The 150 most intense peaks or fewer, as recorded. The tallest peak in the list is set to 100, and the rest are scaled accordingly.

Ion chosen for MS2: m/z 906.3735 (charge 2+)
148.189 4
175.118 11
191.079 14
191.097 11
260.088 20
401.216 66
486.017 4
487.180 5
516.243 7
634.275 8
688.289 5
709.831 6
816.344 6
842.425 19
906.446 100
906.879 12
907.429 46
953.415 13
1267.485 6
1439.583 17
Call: SGDLGDGDAAHQGDDPER
Confidence: confident, 99%
Next best: n/a
Modified residues: none; Intensity explained: 40%; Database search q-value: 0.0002; Observed mass: 1810.732 Da; Residues whose order the peaks leave open: S1-D3, G5-D6, G7-A10, G13-D14, P16-E17
Fragment ions:
175.118  y1
260.088  b3
401.216  y3
516.243  y4
634.275  y12++
688.289  y6
816.344  y7
953.415  y8
1439.583  y14

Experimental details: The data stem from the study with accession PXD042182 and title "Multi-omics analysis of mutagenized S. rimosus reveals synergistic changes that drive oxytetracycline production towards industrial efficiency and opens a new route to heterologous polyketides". Sample species: Streptomyces rimosus subsp. rimosus. Conditions of this sample: material: cells. The enzyme used for digestion was trypsin. Measured on Q Exactive HF. Where isotope peaks gave a fragment's charge, it was converted to its singly charged m/z.